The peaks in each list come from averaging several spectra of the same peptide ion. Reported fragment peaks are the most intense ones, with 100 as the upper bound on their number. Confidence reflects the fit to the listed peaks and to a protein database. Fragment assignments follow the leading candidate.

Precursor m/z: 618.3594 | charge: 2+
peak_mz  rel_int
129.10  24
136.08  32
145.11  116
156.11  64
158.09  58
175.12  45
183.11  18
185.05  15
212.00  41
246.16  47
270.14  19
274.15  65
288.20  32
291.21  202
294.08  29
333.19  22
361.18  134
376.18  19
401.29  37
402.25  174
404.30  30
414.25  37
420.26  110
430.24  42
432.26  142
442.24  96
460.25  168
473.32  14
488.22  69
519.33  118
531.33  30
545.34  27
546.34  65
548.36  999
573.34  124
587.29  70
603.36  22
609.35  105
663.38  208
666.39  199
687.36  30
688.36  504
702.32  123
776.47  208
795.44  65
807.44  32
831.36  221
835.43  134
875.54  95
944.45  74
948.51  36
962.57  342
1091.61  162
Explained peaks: tag ion = 145.11, y(1)-NH3 = 158.09, y(1) = 175.12, a(1) = 246.16, b(1) = 274.15, y(2) = 288.20, a(2) = 333.19, b(2) = 361.18, int(IDF) = 376.18, y(3) = 401.29, a(3) = 432.26, b(3)-H2O = 442.24, b(3) = 460.25, y(4)-NH3 = 531.33, a(4) = 545.34, y(4) = 548.36, b(4) = 573.34, prec-H2O++ = 609.35, y(5) = 663.38, b(5) = 688.36, y(6) = 776.47, a(6) = 807.44, b(6) = 835.43, y(7) = 875.54, b(7) = 948.51, y(8) = 962.57
Peptide candidates:
1) (+144.10)-ESVIDFILR	0.99
Modifications: an iTRAQ 4-plex tag on the N-terminus; Monoisotopic mass: 1234.7043 Da; Share of listed intensity explained: 65%; Bonds covered: 8 of 8

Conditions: Source species: Plasmodium falciparum. The spectra were recorded with HCD fragmentation.